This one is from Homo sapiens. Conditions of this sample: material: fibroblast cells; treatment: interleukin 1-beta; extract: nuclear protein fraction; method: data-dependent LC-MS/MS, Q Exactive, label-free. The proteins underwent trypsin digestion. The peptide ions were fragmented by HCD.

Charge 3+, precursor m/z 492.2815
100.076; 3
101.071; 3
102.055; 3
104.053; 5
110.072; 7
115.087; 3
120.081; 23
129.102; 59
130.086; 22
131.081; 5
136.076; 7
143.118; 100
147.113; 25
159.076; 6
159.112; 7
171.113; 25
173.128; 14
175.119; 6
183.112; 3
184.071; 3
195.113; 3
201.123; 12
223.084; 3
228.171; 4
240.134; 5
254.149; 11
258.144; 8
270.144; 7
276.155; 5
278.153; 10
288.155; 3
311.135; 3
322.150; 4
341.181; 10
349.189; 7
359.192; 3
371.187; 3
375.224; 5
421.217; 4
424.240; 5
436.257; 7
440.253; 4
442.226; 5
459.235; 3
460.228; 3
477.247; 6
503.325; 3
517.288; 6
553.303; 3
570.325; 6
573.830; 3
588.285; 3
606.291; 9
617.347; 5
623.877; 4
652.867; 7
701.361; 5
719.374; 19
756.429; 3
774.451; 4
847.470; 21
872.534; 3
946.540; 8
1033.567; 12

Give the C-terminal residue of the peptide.
K (lysine).

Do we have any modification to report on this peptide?
No modification to report.

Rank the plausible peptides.
AVASLSVKLEQAMK - confident

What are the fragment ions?
Imm-Q = 101.071, Imm-E = 102.055, Imm-M = 104.053, y1-H2O = 129.102, y1-NH3 = 130.086, internal-AS-CO = 131.081, a2 = 143.118, y1 = 147.113, internal-AS = 159.076, b2 = 171.113, internal-SL-CO = 173.128, internal-SL-H2O = 183.112, internal-SL = 201.123, internal-VK = 228.171, internal-VAS-H2O = 240.134, internal-VAS = 258.144, internal-SLS-H2O = 270.144, y2 = 278.153, internal-SLS = 288.155, y3 = 349.189, internal-ASLS = 359.192, y7(2+) = 424.240, internal-LEQA = 442.226, y4-H2O = 459.235, y4 = 477.247, y9(2+) = 517.288, y10(2+) = 573.830, y5-H2O = 588.285, y5 = 606.291, y11(2+) = 617.347, y12(2+) = 652.867, y6-H2O = 701.361, y6 = 719.374, y7 = 847.470, y8 = 946.540, y9 = 1033.567

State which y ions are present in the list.
y1, y2, y3, y4, y5, y6, y7, y8, y9, y10, y11 and y12.

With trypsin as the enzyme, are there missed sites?
1 missed: after K8.

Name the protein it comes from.
Nucleoprotein TPR (TPR, P12270), residues 450 to 463.

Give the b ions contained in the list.
b2.